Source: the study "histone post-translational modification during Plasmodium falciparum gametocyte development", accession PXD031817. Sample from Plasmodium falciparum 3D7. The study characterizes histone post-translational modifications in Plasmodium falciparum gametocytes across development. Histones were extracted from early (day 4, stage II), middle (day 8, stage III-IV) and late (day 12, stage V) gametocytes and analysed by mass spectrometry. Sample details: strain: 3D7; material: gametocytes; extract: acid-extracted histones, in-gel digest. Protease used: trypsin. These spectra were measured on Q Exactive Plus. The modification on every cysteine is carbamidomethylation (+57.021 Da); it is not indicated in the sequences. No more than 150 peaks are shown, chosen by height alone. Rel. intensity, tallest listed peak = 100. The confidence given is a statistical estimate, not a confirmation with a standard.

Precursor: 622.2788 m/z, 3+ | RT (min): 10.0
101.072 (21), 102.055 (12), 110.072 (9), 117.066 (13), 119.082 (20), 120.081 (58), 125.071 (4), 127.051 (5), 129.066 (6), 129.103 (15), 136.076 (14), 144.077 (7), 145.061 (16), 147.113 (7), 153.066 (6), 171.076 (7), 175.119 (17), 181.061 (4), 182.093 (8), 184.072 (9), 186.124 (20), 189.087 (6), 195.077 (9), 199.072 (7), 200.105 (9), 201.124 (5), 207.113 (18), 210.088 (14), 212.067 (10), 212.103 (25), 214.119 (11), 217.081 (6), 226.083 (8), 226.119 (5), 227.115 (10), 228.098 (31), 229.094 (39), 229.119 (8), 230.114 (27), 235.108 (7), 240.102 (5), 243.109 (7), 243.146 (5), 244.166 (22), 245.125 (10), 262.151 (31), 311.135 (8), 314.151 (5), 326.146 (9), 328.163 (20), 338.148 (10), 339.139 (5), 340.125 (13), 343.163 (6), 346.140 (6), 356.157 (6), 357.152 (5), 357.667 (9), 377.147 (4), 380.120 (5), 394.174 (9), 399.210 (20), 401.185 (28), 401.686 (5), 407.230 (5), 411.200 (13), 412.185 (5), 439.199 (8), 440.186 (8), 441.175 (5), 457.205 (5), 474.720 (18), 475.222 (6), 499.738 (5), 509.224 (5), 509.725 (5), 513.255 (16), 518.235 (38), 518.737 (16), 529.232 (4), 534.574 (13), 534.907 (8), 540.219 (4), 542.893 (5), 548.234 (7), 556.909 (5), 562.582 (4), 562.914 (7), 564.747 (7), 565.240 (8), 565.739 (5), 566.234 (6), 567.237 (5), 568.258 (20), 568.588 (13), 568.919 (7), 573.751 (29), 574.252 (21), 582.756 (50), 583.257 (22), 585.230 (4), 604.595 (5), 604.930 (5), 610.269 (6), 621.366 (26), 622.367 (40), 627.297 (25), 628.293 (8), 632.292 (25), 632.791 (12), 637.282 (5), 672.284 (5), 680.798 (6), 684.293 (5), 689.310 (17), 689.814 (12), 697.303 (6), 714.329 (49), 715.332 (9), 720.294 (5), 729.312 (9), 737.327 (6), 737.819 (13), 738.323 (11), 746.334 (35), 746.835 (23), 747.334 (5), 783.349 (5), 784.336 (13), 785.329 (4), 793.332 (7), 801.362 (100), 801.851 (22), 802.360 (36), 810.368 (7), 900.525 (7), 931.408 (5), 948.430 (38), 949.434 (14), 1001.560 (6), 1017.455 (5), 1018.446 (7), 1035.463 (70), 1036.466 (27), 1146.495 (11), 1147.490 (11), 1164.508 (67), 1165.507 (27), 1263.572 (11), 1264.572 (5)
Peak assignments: 101.072: imm Q, 102.055: imm E, 110.072: imm H, 117.066: a2, 120.081: imm F, 127.051: b2-H2O, 145.061: b2, 171.076: internal-ST-H2O, 175.119: y1, 186.124: internal-NV-CO, 189.087: internal-ST, 199.072: internal-ES-H2O, 201.124: internal-VE-CO, 207.113: internal-SF-CO, 212.103: internal-TQ-H2O, 214.119: internal-NV, 217.081: internal-ES, 228.098: b3-H2O, 229.094: internal-NN, 229.119: internal-VE, 230.114: internal-TQ, 235.108: internal-SF, 243.109: internal-QN, 245.125: y2-NH3, 262.151: y2, 314.151: y5 2+, 328.163: internal-NNV, 343.163: internal-NVE, 356.157: b4-H2O, 357.152: internal-QNN, 357.667: y6 2+, 399.210: y3, 401.185: y7 2+, 401.686: y7 2+ M+1, 457.205: internal-NNVE, 474.720: y8 2+, 475.222: y8 2+ M+1, 509.224: y9-H2O 2+, 509.725: y9-H2O 2+ M+1, 513.255: y4, 518.235: y9 2+, 518.737: y9 2+ M+1, 573.751: y10-H2O 2+, 574.252: y10-H2O 2+ M+1, 582.756: y10 2+, 583.257: y10 2+ M+1, 585.230: b6-NH3, 610.269: y5-NH3, 627.297: y5, 632.292: y11 2+, 632.791: y11 2+ M+1, 680.798: y12-NH3 2+, 684.293: b7-NH3, 689.310: y12 2+, 689.814: y12 2+ M+1, 697.303: y6-NH3, 714.329: y6, 715.332: y6 M+1, 737.327: y13-H2O 2+, 737.819: y13-NH3 2+, 738.323: y13-NH3 2+ M+1, 746.334: y13 2+, 746.835: y13 2+ M+1, 747.334: y13 2+ M+2, 783.349: y7-H2O, 784.336: y7-NH3, 793.332: b15-H2O 2+, 801.362: y7, 801.851: y14-NH3 2+, 802.360: y14-NH3 2+ M+1, 810.368: y14 2+, 931.408: y8-NH3, 948.430: y8, 949.434: y8 M+1, 1017.455: y9-H2O, 1018.446: y9-NH3, 1035.463: y9, 1036.466: y9 M+1, 1146.495: y10-H2O, 1147.490: y10-H2O M+1, 1164.508: y10, 1165.507: y10 M+1, 1263.572: y11, 1264.572: y11 M+1
Possible peptides:
* GSTQNNVESFSSNNHSR | 99%
Modified residues: none; Elemental formula: C73H113N27O31; Theoretical neutral mass: 1863.8096 Da; Explained intensity: 73%; Backbone bonds with an ion: 15 of 16; Stretches of unproven order: G1-S2